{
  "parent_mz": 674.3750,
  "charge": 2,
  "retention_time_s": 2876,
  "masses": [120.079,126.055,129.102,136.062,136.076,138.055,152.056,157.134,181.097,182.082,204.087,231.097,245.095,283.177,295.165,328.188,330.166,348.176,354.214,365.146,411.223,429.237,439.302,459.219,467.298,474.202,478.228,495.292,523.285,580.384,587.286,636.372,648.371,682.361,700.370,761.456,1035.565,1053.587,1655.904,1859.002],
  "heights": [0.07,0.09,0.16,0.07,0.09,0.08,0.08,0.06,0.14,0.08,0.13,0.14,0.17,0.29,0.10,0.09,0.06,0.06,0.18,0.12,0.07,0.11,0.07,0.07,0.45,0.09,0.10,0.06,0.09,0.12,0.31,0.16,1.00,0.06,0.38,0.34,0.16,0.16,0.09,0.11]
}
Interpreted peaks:
| m/z | ion |
|---|---|
| 136.08 | imm. Y |
| 181.10 | b2-CH4SO |
| 182.08 | y1 |
| 245.10 | b2 |
| 283.18 | internal PGK |
| 295.17 | y2 |
| 354.21 | internal PGKA |
| 467.30 | internal PGKAL |
| 474.20 | b4 |
| 523.29 | b5-CH4SO |
| 587.29 | b5 |
| 636.37 | b6-CH4SO |
| 648.37 | y6 |
| 682.36 | b6-H2O |
| 700.37 | b6 |
| 761.46 | y7 |
| 1035.57 | b10-H2O |
Proposed sequence: M[+15.9949]PTQIIPGKALY - 0.99
Modifications: oxidation on M1; Chemical formula: C62H102N14O17S; Calculated monoisotopic mass: 1346.7268 Da; Precursor error: +6.4 ppm; Bonds covered: 6 of 11; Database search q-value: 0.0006; From protein: Lysine-specific demethylase 3A (KDM3A, Q9Y4C1); Position in protein: 721-732; Measured neutral mass: 1346.735 Da

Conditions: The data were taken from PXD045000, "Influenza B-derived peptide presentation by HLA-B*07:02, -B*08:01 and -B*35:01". The biological source of the sample is Homo sapiens. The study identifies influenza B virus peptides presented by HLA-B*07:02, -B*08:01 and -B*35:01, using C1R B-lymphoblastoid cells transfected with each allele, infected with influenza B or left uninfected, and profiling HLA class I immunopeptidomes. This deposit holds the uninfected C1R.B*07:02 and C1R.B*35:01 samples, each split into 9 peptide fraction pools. No protease step here; the peptides were measured undigested. MS used: Q Exactive.